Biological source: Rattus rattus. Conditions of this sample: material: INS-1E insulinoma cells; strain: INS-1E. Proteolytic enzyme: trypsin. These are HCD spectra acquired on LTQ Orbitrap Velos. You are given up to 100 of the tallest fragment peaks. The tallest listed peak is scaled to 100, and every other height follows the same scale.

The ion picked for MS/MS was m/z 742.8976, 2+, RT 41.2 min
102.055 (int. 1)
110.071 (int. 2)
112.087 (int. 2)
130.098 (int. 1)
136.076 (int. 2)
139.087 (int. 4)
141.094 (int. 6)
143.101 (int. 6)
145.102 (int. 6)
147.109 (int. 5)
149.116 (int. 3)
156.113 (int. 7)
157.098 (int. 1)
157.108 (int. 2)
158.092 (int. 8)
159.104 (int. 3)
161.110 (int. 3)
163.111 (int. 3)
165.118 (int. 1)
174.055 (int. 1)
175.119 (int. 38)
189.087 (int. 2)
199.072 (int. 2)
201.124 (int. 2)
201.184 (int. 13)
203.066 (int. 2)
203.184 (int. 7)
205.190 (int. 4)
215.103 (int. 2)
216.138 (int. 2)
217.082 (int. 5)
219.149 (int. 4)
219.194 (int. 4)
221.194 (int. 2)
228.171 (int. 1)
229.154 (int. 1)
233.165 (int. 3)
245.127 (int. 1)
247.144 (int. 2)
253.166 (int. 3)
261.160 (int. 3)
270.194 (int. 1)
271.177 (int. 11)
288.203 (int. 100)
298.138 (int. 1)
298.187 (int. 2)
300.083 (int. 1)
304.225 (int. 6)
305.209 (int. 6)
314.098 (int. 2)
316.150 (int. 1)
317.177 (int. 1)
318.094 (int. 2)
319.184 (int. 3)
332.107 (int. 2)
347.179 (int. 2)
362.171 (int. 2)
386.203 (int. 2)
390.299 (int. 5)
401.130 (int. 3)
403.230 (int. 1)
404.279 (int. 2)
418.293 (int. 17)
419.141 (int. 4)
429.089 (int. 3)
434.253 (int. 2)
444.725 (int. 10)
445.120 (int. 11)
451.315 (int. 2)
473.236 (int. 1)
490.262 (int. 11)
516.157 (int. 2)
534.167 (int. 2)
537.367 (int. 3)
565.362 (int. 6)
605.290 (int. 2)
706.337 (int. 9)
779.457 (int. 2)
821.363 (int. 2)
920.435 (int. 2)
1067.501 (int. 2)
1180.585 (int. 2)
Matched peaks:
y1 +R	175.12
y2 +I	288.20
y3 +D	403.23
y4 +S	490.26
y5 +D	605.29
y6 +T	706.34
y7 +D	821.36
y8 +V	920.44
y9 +F	1067.50
b1 +[+304.2054]-I	418.29
b2 +F	565.36
b4 +VD	779.46
y1-H2O	157.11
y1-NH3	158.09
y2-H2O	270.19
y2-NH3	271.18
y3-NH3	386.20
y4-NH3	473.24
a1	390.30
a2	537.37
DT-CO internal	189.09
DT-H2O internal	199.07
DS internal	203.07
VD internal	215.10
DT internal	217.08
FV-CO internal	219.15
FV internal	247.14
VDT-H2O internal	298.14
DSD-H2O internal	300.08
DTD-H2O internal	314.10
VDT internal	316.15
DSD internal	318.09
DTD internal	332.11
FVD internal	362.17
DTDS internal	419.14
immonium R-NH3	112.09
whole tag	305.21
Peptide call: [+304.2054]-IFVDTDSDIR (firm)
Molecular formula: C58[13C]7H105N16[15N]O22
Theoretical neutral mass: 1483.7825 Da
Share of listed intensity explained: 64%
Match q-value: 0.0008
Order not fixed by the main ion series: none